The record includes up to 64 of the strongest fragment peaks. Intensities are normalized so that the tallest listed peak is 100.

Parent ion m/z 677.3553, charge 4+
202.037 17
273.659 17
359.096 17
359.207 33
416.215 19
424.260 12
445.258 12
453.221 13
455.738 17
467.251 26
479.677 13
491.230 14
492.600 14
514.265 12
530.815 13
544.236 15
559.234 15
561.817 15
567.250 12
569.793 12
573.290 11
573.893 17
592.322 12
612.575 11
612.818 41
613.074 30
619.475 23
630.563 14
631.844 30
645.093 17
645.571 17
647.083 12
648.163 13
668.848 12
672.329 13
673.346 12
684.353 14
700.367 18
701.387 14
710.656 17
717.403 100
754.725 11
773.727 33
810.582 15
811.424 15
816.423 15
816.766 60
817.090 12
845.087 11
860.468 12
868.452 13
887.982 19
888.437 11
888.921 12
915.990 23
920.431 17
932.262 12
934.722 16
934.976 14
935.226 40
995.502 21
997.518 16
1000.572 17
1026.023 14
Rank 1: MKKGPNGYGFNLHSDKSKPGQFIR
Confidence in the match: 0.90
Modifications: none
Molecular formula: C121H188N36O33S
Theoretical neutral mass: 2705.3860 Da
Precursor error: +2.2 ppm
Explained intensity: 33%
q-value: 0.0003
Measured neutral mass: 2705.392 Da
Stretches of unproven order: M1-K2, P5-N6, G9-L12, S14-D15, K16-K18, P19-R24
Peak identities: y6 717.403; y6^2+ 359.207; y9^2+ 530.815; y11^2+ 631.844; y12^2+ 700.367; y12^3+ 467.251; y16^2+ 915.990; y17^2+ 997.518; y18^2+ 1026.023; y18^3+ 684.353; y20^3+ 754.725; y21^3+ 773.727; y22^3+ 816.423; b4 445.258; b18^2+ 995.502; y4-17^2+ 273.659

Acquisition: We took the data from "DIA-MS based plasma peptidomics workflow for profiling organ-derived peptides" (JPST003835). The sample derives from Mus musculus. Conditions of this sample: material: kidney; extract: endogenous peptide extract. Peptides analyzed as is, no protease digest. Acquired on timsTOF HT.